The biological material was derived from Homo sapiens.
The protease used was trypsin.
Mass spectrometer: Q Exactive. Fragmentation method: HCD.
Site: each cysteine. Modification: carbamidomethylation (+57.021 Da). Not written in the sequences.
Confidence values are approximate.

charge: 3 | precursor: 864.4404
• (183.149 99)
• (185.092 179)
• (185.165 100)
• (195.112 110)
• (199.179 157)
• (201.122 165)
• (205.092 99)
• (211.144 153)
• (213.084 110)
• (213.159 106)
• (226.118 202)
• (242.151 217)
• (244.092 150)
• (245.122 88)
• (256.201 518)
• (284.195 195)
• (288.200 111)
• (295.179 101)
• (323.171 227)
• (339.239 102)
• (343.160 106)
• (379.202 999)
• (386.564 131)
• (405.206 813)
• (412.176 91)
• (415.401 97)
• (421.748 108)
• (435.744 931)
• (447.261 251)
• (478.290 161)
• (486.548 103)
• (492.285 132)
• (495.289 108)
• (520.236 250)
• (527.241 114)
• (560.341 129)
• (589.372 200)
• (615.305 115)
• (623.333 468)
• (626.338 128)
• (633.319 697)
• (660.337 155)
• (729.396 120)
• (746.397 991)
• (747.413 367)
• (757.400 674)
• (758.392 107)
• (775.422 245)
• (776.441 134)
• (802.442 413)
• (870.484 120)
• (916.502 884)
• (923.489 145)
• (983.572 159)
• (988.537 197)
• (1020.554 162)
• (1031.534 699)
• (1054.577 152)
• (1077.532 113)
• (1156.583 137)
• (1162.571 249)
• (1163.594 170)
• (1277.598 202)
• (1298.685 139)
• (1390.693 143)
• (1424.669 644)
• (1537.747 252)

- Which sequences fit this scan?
  (ac)-AAPPQPVTHLIFDMDGLLLDTER
Match confidence: 99%
Not ruled out: n/a

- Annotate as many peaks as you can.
    405.21 y3
  520.24 y4
  633.32 y5
  746.40 y6
  916.50 y8
  1031.53 y9
  1162.57 y10
  1277.60 y11
  1424.67 y12
  1537.75 y13
  185.09 b2
  379.20 b4
  1054.58 b10
  615.31 y5-H2O
  195.11 int PP
  201.12 int VT
  226.12 int PQ
  284.20 int GLL
  323.17 int PPQ

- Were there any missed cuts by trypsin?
  Zero.

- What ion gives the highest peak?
  Assignment for m/z 379.202: b4, i.e. the first 4 residues (AAPP), charge 1+.